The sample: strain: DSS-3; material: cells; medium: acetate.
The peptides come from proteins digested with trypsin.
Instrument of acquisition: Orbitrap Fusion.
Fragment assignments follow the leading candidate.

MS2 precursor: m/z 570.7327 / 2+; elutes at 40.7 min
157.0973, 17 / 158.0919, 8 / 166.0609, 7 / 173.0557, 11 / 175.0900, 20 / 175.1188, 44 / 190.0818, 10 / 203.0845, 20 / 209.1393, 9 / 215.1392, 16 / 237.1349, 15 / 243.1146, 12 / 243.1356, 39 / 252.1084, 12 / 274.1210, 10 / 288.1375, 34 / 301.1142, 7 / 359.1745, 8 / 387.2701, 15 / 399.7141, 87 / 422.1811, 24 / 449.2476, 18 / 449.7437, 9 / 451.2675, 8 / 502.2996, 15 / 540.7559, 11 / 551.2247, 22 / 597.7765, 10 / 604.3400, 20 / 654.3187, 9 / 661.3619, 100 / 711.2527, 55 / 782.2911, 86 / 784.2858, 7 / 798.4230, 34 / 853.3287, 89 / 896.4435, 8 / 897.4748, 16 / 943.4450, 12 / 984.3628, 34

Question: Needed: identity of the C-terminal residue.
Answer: Arginine, i.e. R.

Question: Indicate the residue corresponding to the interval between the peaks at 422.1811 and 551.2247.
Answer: Measured gap 129.0436 versus residue mass 129.0426: a match to glutamate (E).

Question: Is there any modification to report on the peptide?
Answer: Yes, the peptide carries carbamidomethylation on C6 and carbamidomethylation on C9.

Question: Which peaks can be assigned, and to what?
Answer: y1 = 175.1188, y3 = 422.1811, y4 = 551.2247, y5 = 711.2527, y6 = 782.2911, y7 = 853.3287, y8 = 984.3628, b2 = 157.0973, b3 = 288.1375, b4 = 359.1745, y1-NH3 = 158.0919, int(MA-CO) = 175.0900, int(MA) = 203.0845, int(MAA) = 274.1210

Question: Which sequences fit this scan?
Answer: GVMAAC[Carbamidomethyl]ESC[Carbamidomethyl]R
Probability: 0.99

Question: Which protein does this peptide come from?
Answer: Adenylate/guanylate cyclase (SPOA0207, Q5LL22, Ruegeria pomeroyi), residues 155 to 164.

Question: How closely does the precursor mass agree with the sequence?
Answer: The error is -1.2 ppm relative to the theoretical m/z of 570.7334.

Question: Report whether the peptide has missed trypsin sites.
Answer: It has none.

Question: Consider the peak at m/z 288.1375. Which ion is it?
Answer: The peak at m/z 288.1375 is assigned to b3, which represents the first 3 residues (GVM), charge 1+.